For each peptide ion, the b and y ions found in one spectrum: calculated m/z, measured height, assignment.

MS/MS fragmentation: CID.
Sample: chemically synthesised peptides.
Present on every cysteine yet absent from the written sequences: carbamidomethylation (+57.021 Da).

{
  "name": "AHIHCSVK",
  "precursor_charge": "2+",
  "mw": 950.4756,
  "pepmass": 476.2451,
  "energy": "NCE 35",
  "mass_to_charge": [147.113,209.103,230.127,246.181,247.126,310.142,322.187,333.213,353.658,372.197,403.192,440.727,459.246,493.244,619.277,630.303,706.309,743.387,805.377,880.446],
  "rel_int": [0.07,0.64,0.02,0.04,0.02,0.01,0.39,0.05,0.09,0.02,0.07,0.48,0.68,0.22,0.06,0.70,0.06,1.00,0.25,0.01],
  "ann": ["y1","b2","b4++","y2","y4++","b5++","b3","y3","b6++","y6++","b7++","y7++","b4","y4","b5","y5","b6","y6","b7","y7"]
}

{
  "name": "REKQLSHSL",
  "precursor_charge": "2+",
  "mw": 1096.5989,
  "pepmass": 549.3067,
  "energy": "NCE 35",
  "mass_to_charge": [219.134,271.656,286.151,356.193,414.246,440.243,443.225,471.256,483.759,542.305,556.309,655.389,684.367,742.421,812.462,879.480,941.505,966.512],
  "rel_int": [0.01,0.01,0.04,0.07,0.04,1.00,0.06,0.02,0.58,0.03,0.01,0.14,0.01,0.09,0.02,0.06,0.01,0.01],
  "ann": ["y2","b4++","b2","y3","b3","b7++","y4","y8++","b8++","b4","y5","b5","y6","b6","y7","b7","y8","b8"]
}

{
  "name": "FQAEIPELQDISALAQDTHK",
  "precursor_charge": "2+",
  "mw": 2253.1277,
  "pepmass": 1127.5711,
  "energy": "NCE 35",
  "mass_to_charge": [347.171,385.219,476.214,500.246,542.293,589.298,628.305,686.351,699.342,720.378,784.899,812.426,815.393,833.426,883.463,889.968,928.477,954.489,970.495,990.008,1054.037,1054.518,1056.536,1083.579,1171.563,1198.606,1284.647,1326.665,1371.679,1439.749,1442.716,1555.800,1568.792,1626.837,1665.844,1754.896,1778.928,1869.923,1907.971,1970.971,1979.008],
  "rel_int": [0.01,0.02,0.04,0.03,0.01,0.08,0.03,0.01,0.10,0.01,0.01,0.05,0.05,0.20,0.06,0.09,0.04,0.05,0.17,0.12,0.01,0.03,0.03,0.14,0.04,0.10,0.04,0.09,0.02,0.08,0.02,0.04,0.03,0.02,1.00,0.01,0.05,0.02,0.01,0.01,0.01],
  "ann": ["b3","y3","b4","y4","y10++","b5","y5","b6","y6","y13++","y14++","y7","b7","y15++","y8","y16++","b8","y17++","y9","y18++","y19++","b19++","b9","y10","b10","y11","b11","y12","b12","y13","b13","b14","y14","b15","y15","b16","y16","b17","y17","b18","y18"]
}

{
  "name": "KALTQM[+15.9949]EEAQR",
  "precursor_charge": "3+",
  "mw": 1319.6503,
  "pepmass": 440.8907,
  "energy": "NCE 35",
  "mass_to_charge": [152.092,157.115,175.119,187.611,200.139,252.132,271.668,303.178,313.223,316.654,345.186,374.215,390.171,409.707,414.271,454.201,474.229,503.257,504.724,509.747,542.330,561.266,573.777,596.785,632.300,689.365,779.335,818.408,907.394,947.450,1018.487],
  "rel_int": [0.01,0.01,0.20,0.02,0.07,0.03,0.07,0.19,0.34,0.06,0.59,0.94,0.70,0.98,0.24,0.15,0.90,1.00,0.53,0.24,0.38,0.17,0.20,0.37,0.59,0.09,0.11,0.06,0.01,0.02,0.01],
  "ann": ["y2++","b3++","y1","y3++","b2","y4++","b5++","y2","b3","y5++","b6++","y3","y6++","b7++","b4","y7++","b8++","y4","y8++","b9++","b5","y9++","b10++","y10++","y5","b6","y6","b7","y7","b8","b9"]
}